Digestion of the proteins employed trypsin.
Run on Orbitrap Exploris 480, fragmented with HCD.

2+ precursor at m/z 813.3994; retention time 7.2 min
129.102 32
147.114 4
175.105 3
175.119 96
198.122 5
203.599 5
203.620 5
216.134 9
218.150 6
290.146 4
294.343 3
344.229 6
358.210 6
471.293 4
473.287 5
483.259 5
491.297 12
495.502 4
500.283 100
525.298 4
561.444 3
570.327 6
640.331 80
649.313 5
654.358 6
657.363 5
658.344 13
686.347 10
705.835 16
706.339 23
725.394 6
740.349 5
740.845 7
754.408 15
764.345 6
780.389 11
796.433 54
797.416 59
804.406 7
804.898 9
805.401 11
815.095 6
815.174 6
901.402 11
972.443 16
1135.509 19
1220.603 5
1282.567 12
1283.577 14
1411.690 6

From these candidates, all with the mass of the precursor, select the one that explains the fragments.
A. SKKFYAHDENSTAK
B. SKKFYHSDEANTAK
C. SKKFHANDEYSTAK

Option A. The number of matched b and y ions is 15 for A, 11 for B and 9 for C.

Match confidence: 0.99
Ion assignments: {"y1": 147.114, "y2": 218.150, "y6": 649.313, "y7": 764.345, "y8": 901.402, "y9": 972.443, "y10": 1135.509, "y11": 1282.567, "y12++": 705.835, "b2": 216.134, "b3": 344.229, "b4": 491.297, "b5": 654.358, "b6": 725.394, "b13++": 740.349, "y1-H2O": 129.102, "b2-H2O": 198.122, "b4-H2O": 473.287, "parent-H2O++": 804.406, "parent-NH3++": 804.898, "y12++ 13C": 706.339, "b13++ 13C": 740.845, "parent-NH3++ 13C": 805.401, "y11 13C": 1283.577}